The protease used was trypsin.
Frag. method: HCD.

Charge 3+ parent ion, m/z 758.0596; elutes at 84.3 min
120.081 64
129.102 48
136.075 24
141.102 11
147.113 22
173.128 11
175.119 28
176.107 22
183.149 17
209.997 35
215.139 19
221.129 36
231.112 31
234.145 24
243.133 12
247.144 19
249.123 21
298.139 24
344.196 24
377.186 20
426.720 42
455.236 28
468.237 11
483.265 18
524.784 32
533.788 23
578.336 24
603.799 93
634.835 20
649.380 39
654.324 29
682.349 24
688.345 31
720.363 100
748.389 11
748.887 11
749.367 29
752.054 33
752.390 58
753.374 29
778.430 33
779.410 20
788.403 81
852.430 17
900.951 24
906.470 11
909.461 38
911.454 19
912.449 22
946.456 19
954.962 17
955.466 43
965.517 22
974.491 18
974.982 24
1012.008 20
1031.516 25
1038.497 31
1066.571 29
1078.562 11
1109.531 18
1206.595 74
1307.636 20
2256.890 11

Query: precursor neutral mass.
By the relation M = (m/z − 1.00728) × 3, M is 2271.157 Da.

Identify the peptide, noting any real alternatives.
LPNFGSHVLTPAEMEAFKQR
Match confidence: near certain

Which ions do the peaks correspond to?
F immonium: 120.08
y1: 175.12
a2: 183.15
int LT: 215.14
int PAE: 298.14
b7^2: 377.19
b8^2: 426.72
y7^2: 455.24
b9^2: 483.27
b10-H2O^2: 524.78
b10^2: 533.79
y4: 578.34
y10^2: 603.80
y5: 649.38
y11^2: 654.32
b13^2: 682.35
y19^3: 720.36
precursor-H2O^3: 752.05
precursor-NH3^3: 752.39
b7: 753.37
y6: 778.43
b8: 852.43
y16^2: 900.95
y7: 909.46
b17-H2O^2: 912.45
b9: 965.52
y17^2: 974.49
y18^2: 1031.52
y8: 1038.50
b10: 1066.57
y9: 1109.53
y10: 1206.60
y11: 1307.64